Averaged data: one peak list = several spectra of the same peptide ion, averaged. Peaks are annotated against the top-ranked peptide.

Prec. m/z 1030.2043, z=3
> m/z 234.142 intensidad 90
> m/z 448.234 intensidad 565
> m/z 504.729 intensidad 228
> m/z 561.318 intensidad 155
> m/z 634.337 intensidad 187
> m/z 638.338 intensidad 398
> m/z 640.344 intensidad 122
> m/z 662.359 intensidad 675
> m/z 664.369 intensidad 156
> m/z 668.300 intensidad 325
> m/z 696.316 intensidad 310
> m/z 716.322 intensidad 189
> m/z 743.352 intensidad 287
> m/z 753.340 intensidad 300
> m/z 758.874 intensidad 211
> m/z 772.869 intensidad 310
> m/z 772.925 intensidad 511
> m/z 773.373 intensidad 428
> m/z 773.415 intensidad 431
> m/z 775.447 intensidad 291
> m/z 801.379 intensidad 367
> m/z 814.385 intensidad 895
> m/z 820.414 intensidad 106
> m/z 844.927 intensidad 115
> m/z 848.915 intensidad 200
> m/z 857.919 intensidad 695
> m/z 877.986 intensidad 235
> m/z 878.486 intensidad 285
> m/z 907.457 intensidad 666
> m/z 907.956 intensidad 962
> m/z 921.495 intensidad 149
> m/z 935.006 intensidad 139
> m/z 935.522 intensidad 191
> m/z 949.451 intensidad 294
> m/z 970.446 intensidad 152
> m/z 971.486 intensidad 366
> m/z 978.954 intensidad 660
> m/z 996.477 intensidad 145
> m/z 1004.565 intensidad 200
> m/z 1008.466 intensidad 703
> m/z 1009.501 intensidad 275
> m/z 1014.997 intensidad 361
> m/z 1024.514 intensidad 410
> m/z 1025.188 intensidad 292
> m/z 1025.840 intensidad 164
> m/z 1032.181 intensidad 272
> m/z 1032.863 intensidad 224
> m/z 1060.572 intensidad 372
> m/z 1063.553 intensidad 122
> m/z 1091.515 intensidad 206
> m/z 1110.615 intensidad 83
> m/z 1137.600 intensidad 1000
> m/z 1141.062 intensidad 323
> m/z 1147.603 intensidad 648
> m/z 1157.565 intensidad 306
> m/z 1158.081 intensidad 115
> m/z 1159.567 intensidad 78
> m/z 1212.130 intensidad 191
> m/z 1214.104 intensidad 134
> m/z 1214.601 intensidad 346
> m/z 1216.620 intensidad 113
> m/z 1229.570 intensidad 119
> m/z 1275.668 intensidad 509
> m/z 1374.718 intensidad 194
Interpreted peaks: 234.142 [y(2)] | 448.234 [y(4)] | 561.318 [y(5)] | 662.359 [y(6)] | 775.447 [y(7)] | 1060.572 [y(10)] | 1147.603 [y(11)] | 1275.668 [y(12)] | 638.338 [y(12)^2+] | 1374.718 [y(13)] | 772.925 [y(15)^2+] | 877.986 [y(17)^2+] | 935.006 [y(19)^2+] | 1063.553 [y(21)^2+] | 1212.130 [y(24)^2+] | 1091.515 [b(10)] | 716.322 [b(14)^2+] | 772.869 [b(15)^2+] | 801.379 [b(16)^2+] | 857.919 [b(17)^2+] | 907.457 [b(18)^2+] | 971.486 [b(19)^2+] | 1014.997 [b(20)^2+] | 1157.565 [b(23)^2+] | 1214.104 [b(24)^2+] | 848.915 [b(17)-H2O^2+] | 1024.514 [precursor-NH3^3+] | 773.373 [b(15)^2+ 13C] | 773.415 [y(15)^2+ 13C] | 878.486 [y(17)^2+ 13C] | 907.956 [b(18)^2+ 13C] | 935.522 [y(19)^2+ 13C] | 1158.081 [b(23)^2+ 13C] | 1214.601 [b(24)^2+ 13C]
Best candidate: VVGHIC[Carbamidomethyl]PEAQEGGPIGLVQSGDIITIDVSK
Conf.: almost certain, 99%
PTMs: carbamidomethylation on C6; Calculated mass: 3087.5911 Da; Share of listed intensity explained: 59%; Residues the ladder does not order: V1-C6, P7-A9, G21-I23, D27-V28, S29-K30

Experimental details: Sample origin: Zea mays. Which fragmentation method? CID.